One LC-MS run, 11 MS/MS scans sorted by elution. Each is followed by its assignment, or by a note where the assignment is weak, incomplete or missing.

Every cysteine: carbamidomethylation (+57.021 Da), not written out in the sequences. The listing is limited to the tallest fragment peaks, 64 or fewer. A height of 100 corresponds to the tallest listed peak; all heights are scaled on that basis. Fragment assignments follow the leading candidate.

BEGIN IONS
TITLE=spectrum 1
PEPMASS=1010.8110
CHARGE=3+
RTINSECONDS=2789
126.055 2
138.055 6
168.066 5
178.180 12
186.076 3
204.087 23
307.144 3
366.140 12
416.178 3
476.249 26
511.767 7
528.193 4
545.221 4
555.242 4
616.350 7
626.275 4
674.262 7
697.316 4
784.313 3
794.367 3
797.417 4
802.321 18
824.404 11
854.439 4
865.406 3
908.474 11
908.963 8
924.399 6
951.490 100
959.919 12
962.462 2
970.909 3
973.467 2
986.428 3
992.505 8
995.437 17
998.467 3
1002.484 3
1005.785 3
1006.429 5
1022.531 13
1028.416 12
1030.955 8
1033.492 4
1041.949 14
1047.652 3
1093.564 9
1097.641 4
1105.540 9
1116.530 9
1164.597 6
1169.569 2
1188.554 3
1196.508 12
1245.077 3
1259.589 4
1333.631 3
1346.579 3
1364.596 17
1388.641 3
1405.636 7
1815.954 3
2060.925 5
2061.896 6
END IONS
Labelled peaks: -
Best hit: no reliable match

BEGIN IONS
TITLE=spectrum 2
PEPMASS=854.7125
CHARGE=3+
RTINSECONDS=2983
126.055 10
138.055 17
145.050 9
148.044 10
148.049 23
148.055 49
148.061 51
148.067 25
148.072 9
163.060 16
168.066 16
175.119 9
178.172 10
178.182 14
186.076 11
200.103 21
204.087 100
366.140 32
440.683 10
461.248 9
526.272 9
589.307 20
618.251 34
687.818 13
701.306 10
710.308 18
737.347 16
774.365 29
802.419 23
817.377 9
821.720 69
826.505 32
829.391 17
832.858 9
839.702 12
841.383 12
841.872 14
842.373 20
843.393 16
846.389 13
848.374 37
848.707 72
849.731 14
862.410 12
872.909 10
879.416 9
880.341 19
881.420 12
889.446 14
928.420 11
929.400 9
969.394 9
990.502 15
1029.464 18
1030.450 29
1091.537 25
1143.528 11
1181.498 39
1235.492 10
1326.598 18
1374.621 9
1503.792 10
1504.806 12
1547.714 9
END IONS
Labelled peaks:
m/z 175.119: y1
m/z 701.306: b13-H2O++
m/z 710.308: b13++
m/z 817.377: b15++
m/z 842.373: y7
m/z 848.707: prec-H2O+++
m/z 929.400: y8
m/z 1030.450: y9
m/z 1143.528: y10
Best hit: AFHTEISSSEN[Deamidated]NTLTSSN[Deamidated]TYNSR
Posterior probability: 25%
Close rivals: AFHTEISSSENN[Deamidated]TLTSSN[Deamidated]TYNSR (prob. 15%); AFHTEISSSEN[Deamidated]NTLTSSNTYN[Deamidated]SR (prob. 10%); AFHTEISSSENN[Deamidated]TLTSSNTYN[Deamidated]SR (prob. 5%)
Positional isomers that this scan does not fully resolve.

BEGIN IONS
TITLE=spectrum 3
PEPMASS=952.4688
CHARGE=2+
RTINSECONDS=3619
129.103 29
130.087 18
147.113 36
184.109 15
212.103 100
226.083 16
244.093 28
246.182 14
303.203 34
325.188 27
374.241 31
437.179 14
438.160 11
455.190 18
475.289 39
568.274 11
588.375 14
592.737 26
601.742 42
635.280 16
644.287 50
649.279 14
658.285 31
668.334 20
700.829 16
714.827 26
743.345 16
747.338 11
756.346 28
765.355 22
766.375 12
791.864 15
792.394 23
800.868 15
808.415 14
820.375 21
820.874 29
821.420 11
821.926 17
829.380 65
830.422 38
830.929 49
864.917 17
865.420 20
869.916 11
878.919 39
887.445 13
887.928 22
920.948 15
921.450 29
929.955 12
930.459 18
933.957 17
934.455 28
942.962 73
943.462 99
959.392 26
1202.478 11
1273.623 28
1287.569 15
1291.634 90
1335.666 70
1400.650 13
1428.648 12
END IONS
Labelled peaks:
m/z 129.103: y1-H2O
m/z 130.087: y1-NH3
m/z 147.113: y1
m/z 246.182: y2
m/z 374.241: y3
m/z 588.375: y5
m/z 649.279: b10-H2O++
m/z 658.285: b10++
m/z 700.829: y11-H2O++
m/z 756.346: b12-H2O++
m/z 765.355: b12++
m/z 820.375: b13-H2O++
m/z 820.874: b13-NH3++
m/z 829.380: b13++
m/z 869.916: b14-H2O++
m/z 878.919: b14++
m/z 887.928: y14++
m/z 942.962: prec-H2O++
m/z 943.462: prec-NH3++
m/z 1400.650: y11-H2O
Best hit: KLENCYTYQDTIQVK at M+1
Posterior probability: 20%
Close rivals: KLENCYTYQDITQVK at M+1 (prob. 10%)
The peaks leave doubt about the order of one residue pair.

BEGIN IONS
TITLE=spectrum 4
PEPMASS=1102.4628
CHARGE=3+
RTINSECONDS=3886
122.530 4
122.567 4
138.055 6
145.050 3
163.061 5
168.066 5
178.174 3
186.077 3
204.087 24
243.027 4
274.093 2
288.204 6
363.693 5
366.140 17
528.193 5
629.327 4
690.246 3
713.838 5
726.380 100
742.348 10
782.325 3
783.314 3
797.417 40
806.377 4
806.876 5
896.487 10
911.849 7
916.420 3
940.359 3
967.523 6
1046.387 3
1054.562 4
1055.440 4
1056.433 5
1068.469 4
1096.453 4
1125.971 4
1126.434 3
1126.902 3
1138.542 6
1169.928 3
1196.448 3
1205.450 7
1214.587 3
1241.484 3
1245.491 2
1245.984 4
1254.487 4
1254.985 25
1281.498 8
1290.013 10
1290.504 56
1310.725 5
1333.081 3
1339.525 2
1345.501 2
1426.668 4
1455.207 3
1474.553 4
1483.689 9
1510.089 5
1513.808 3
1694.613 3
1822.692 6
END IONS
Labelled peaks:
m/z 288.204: y2
m/z 363.693: y6++
m/z 629.327: y5
m/z 713.838: y13++
m/z 726.380: y6
m/z 742.348: y14++
m/z 783.314: b7
m/z 797.417: y7
m/z 806.377: y15++
m/z 806.876: y15++ isotope
m/z 896.487: y8
m/z 911.849: b15++
m/z 916.420: y17++
m/z 940.359: b16++
m/z 967.523: y9
m/z 1054.562: y10
m/z 1056.433: b9
m/z 1096.453: prec-H2O+++
m/z 1169.928: b20++
m/z 1196.448: b21-H2O++
m/z 1205.450: b21++
m/z 1214.587: y11
m/z 1245.984: b22-H2O++
m/z 1254.985: b22++
m/z 1281.498: b23-H2O++
m/z 1290.504: b23++
m/z 1345.501: b11
m/z 1426.668: y13
m/z 1474.553: b12
m/z 1483.689: y14
m/z 1822.692: b15
Best hit: GHCQ[Deamidated]EGLCICEEGYQGPDCSAVAPPEDLR
Posterior probability: 70%
Close rivals: none

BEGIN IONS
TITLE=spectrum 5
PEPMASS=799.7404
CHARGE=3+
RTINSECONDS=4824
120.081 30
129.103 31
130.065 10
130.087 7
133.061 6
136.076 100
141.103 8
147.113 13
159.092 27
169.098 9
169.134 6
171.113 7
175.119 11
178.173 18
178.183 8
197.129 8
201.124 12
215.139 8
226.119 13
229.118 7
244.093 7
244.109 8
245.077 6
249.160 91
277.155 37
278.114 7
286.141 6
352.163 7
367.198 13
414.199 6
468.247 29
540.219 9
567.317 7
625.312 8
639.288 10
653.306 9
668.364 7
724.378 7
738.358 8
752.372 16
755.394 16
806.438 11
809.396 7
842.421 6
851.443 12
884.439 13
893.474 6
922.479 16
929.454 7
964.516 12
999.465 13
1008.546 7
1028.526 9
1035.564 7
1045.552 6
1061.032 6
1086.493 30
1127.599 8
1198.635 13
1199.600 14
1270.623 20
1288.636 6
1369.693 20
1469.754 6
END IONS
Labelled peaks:
m/z 129.103: y1-H2O
m/z 130.087: y1-NH3
m/z 136.076: immonium Y
m/z 147.113: y1
m/z 159.092: immonium W
m/z 171.113: internal VA
m/z 197.129: internal IT-H2O
m/z 201.124: internal LS
m/z 215.139: internal IT
m/z 245.077: internal N[Deamidated]E
m/z 249.160: a2
m/z 277.155: b2
m/z 352.163: internal DHV
m/z 367.198: y3
m/z 468.247: y4
m/z 540.219: internal TWDH
m/z 567.317: y5
m/z 668.364: y6
m/z 755.394: y7
m/z 884.439: y8
m/z 929.454: b7
m/z 999.465: y9
m/z 1028.526: b8
m/z 1061.032: y19++
m/z 1086.493: y10
m/z 1127.599: b9
m/z 1198.635: b10
m/z 1270.623: y12
m/z 1369.693: y13
Best hit: YIITWDHVVALSN[Deamidated]ESTVTGYK
Posterior probability: 99%
Close rivals: none

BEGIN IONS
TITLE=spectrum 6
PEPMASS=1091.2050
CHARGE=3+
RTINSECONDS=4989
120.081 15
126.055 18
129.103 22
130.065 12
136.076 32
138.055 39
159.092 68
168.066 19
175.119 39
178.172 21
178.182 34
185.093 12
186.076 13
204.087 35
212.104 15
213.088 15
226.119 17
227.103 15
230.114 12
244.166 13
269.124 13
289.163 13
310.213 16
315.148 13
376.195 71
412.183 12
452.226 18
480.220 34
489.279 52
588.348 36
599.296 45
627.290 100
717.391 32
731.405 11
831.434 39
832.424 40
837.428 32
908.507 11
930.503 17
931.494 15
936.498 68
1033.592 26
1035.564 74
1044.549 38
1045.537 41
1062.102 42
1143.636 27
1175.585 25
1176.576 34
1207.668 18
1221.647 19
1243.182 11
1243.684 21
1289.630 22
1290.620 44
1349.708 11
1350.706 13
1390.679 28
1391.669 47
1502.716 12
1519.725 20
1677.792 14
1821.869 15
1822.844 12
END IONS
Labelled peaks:
m/z 120.081: immonium F
m/z 159.092: immonium W
m/z 175.119: y1
m/z 212.104: internal QT-H2O
m/z 230.114: internal QT
m/z 289.163: y2
m/z 310.213: internal PLV
m/z 315.148: internal WQ
m/z 376.195: y3
m/z 452.226: a4
m/z 480.220: b4
m/z 489.279: y4
m/z 588.348: y5
m/z 599.296: a5
m/z 627.290: b5
m/z 717.391: y6
m/z 831.434: y7
m/z 837.428: b7
m/z 908.507: a8
m/z 930.503: y8
m/z 936.498: b8
m/z 1035.564: b9
m/z 1044.549: y9
m/z 1175.585: y10
m/z 1221.647: b10
m/z 1290.620: y11
m/z 1349.708: b11
m/z 1350.706: b11 isotope
m/z 1391.669: y12
m/z 1519.725: y13
m/z 1677.792: y15
Best hit: LNDHFPLVVWQTGSGTQTN[Deamidated]MNVNEVISNR
Posterior probability: 50%
Close rivals: LNDHFPLVVWQTGSGTQTNMN[Deamidated]VNEVISNR (prob. 25%); LNDHFPLVVWQTGSGTQ[Deamidated]TNMNVNEVISNR (prob. 15%); LNDHFPLVVWQTGSGTQTNMNVN[Deamidated]EVISNR (prob. 5%)
Positional isomers that this scan does not fully resolve.

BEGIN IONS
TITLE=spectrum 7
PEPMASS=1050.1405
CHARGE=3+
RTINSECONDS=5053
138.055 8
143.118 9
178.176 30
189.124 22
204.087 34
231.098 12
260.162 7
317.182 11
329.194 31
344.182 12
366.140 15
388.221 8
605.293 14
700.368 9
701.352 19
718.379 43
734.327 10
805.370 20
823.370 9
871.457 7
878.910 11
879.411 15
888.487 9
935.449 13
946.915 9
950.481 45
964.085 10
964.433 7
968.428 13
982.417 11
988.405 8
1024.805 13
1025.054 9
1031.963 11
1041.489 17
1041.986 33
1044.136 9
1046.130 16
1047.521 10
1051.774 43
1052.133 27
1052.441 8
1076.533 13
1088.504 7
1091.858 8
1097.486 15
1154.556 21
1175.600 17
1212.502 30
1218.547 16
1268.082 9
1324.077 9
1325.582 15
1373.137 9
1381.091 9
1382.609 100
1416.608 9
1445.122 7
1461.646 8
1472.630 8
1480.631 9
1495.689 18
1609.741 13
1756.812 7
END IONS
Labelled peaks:
m/z 143.118: a2
m/z 189.124: y2
m/z 260.162: y3
m/z 317.182: y4
m/z 388.221: y5
m/z 1044.136: prec-H2O+++
m/z 1076.533: b10
m/z 1175.600: b11
m/z 1381.091: b25++
m/z 1416.608: b26++
m/z 1445.122: b27++
m/z 1480.631: b28++
Best hit: GILGYTEDQVVSCDFNSNSHSSTFDAGAGI
Posterior probability: 60%
Close rivals: none

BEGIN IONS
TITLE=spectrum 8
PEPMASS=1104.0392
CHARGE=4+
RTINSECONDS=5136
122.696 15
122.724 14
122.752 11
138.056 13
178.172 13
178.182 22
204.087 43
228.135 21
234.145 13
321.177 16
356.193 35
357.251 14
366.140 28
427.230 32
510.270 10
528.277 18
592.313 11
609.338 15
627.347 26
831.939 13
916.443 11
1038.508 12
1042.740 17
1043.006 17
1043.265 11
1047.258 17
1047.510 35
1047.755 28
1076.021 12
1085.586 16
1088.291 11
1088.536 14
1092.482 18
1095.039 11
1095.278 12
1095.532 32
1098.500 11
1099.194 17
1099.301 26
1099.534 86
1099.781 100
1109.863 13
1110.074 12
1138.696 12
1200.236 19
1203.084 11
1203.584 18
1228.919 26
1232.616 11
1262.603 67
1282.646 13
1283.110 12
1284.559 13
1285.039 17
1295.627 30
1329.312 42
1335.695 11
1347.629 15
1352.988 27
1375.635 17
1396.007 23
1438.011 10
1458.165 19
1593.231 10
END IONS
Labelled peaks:
m/z 228.135: b2
m/z 356.193: b3
m/z 357.251: y3
m/z 427.230: b4
m/z 510.270: b5-H2O
m/z 528.277: b5
m/z 609.338: b6-H2O
m/z 627.347: b6
m/z 831.939: b15++
m/z 1038.508: y18++
m/z 1085.586: b10
m/z 1095.039: y19++
m/z 1095.532: y19++ isotope
m/z 1099.301: prec-H2O++++
m/z 1099.534: prec-NH3++++
m/z 1099.781: prec-NH3++++ isotope
m/z 1109.863: y29+++
m/z 1138.696: y10
m/z 1203.084: y21++
m/z 1203.584: y21++ isotope
m/z 1228.919: y32+++
m/z 1262.603: y33+++
m/z 1283.110: y22++
m/z 1295.627: y34+++
m/z 1329.312: y35+++
m/z 1335.695: b13-NH3
m/z 1352.988: y36+++
m/z 1375.635: y24++
Best hit: LNQATVTSNRPGLFYGQCSEICGSN[Deamidated]HSFM[Oxidation]PIVLEMVPLK at M+1
Posterior probability: 80%
Close rivals: none

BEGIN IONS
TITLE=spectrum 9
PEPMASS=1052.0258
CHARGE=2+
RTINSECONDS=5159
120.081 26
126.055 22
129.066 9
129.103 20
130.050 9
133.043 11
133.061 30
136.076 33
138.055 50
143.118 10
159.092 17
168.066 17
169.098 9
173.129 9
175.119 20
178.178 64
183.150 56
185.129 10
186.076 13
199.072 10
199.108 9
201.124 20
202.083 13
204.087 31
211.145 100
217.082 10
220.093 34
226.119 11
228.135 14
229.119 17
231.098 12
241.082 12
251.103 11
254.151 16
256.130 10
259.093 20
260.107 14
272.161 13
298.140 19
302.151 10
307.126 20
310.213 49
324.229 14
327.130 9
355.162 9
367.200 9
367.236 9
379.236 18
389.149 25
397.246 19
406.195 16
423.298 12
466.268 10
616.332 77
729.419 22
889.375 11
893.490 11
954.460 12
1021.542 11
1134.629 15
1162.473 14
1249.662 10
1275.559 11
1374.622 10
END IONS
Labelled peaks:
m/z 133.043: immonium C(cam)
m/z 133.061: y1
m/z 201.124: a2
m/z 202.083: y2-H2O
m/z 220.093: y2
m/z 229.119: b2
m/z 307.126: y3
m/z 310.213: internal VLP
m/z 324.229: internal LPL
m/z 389.149: b3
m/z 397.246: internal PLVS
m/z 406.195: y4
m/z 423.298: internal IVLP
m/z 616.332: y6
m/z 729.419: y7
m/z 889.375: b9
m/z 1162.473: b12
m/z 1275.559: b13
m/z 1374.622: b14
Best hit: VECVGSEGASEGIVLPLVSSN
Posterior probability: 99%
Close rivals: none

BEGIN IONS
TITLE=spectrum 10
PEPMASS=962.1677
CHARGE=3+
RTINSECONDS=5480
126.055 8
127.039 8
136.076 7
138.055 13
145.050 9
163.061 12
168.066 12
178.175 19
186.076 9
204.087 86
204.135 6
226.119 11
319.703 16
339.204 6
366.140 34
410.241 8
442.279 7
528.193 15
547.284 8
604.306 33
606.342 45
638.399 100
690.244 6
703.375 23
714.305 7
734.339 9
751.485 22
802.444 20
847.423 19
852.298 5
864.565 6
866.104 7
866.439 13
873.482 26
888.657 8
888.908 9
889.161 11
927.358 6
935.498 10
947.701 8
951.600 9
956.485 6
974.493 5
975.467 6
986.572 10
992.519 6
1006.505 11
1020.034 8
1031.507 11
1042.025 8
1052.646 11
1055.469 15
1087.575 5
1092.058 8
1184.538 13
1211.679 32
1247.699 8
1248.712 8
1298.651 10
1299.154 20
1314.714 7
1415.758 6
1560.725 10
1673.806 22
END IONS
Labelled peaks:
m/z 204.135: y2
m/z 339.204: internal LPQ
m/z 410.241: internal PQIA
m/z 547.284: y6
m/z 604.306: y7
m/z 606.342: y13++
m/z 703.375: y8
m/z 734.339: b7
m/z 802.444: y9
m/z 847.423: b8
m/z 873.482: y10
m/z 956.485: prec-NH3+++
m/z 986.572: y11
m/z 1211.679: y13
m/z 1560.725: b15
m/z 1673.806: b16
Best hit: LQ[Deamidated]DAFSAIGQNADLDLPQIAVVGGQSAGK
Posterior probability: 80%
Close rivals: none

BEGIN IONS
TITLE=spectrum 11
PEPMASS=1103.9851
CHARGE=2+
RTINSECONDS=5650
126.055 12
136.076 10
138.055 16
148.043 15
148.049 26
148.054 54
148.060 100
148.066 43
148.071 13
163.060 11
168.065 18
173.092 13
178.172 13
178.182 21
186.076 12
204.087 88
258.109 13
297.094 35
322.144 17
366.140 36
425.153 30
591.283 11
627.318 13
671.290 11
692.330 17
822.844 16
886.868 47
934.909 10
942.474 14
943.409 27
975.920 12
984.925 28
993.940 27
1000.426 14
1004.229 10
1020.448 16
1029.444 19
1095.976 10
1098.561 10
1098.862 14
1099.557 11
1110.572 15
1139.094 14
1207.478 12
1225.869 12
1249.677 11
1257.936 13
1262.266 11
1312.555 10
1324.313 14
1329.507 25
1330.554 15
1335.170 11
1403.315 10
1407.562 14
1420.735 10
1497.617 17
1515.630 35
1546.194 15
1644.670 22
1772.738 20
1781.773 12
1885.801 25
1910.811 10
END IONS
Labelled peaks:
m/z 136.076: immonium Y
m/z 322.144: y3
m/z 692.330: y6
m/z 822.844: b13++
m/z 886.868: b14++
m/z 934.909: b15-NH3++
m/z 943.409: b15++
m/z 984.925: b16-H2O++
m/z 993.940: b16++
m/z 1020.448: b17-H2O++
m/z 1029.444: b17++
m/z 1329.507: b10
m/z 1497.617: b12-H2O
m/z 1515.630: b12
m/z 1644.670: b13
m/z 1772.738: b14
m/z 1885.801: b15
Best hit: VMYMDEEHFFSVEQITAM
Posterior probability: 80%
Close rivals: none

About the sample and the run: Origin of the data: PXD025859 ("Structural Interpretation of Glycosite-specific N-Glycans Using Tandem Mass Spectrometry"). Conditions of this sample: organism: Mus musculus; material: brain; treatment: hexosaminidase. The peptides come from proteins digested with trypsin. MS/MS on Orbitrap Fusion Lumos, fragmentation by HCD.